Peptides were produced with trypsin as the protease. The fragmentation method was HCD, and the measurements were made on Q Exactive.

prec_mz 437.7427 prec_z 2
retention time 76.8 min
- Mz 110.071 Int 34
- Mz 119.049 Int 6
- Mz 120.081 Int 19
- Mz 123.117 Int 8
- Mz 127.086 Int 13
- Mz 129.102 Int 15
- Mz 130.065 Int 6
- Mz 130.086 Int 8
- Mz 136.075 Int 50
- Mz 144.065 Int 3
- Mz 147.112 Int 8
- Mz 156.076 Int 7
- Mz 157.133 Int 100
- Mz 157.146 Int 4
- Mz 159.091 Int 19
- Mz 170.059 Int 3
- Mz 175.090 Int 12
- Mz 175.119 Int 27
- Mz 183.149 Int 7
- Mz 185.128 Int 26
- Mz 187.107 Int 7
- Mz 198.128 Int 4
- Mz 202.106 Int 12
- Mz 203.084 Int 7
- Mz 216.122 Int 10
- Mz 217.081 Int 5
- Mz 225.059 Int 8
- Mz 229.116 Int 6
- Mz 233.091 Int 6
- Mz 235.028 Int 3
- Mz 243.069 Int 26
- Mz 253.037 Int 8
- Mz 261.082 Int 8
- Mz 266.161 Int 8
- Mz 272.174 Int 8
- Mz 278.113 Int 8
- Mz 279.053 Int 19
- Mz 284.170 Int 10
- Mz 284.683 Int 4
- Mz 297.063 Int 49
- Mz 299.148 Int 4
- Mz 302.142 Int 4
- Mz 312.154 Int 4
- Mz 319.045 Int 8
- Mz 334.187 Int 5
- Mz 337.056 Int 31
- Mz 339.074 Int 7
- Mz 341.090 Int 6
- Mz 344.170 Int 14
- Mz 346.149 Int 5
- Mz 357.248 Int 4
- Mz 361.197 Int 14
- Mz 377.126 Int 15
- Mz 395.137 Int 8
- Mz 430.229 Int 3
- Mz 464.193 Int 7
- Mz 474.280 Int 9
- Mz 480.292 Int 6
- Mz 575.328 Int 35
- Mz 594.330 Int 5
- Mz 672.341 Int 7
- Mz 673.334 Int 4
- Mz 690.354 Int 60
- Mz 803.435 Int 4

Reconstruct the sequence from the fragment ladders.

The precursor at m/z 437.7427 with charge 2+ has a neutral mass of 873.471 Da.

From a start of water plus a proton (19.018), the y ions read from the C-terminal end:
y1 175.119: +156.101 = R
y2 361.197: +186.078 = W
y3 474.280: +113.083 = L/I
y4 575.328: +101.048 = T
y5 690.354: +115.026 = D
y6 803.435: +113.081 = L/I
Step from the final y ion to the whole peptide (MH+): 71.04 = A

The peptide that matches is ALDTIWR, with a calculated mass of 873.471 Da. These steps cannot tell L from I.

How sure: near certain
Peaks accounted for: 175.119: y1 +R, 361.197: y2 +W, 474.280: y3 +I, 575.328: y4 +T, 690.354: y5 +D, 803.435: y6 +L, 185.128: b2 +AL, 344.170: y2-NH3, 672.341: y5-H2O, 673.334: y5-NH3, 157.133: a2, 159.091: immonium W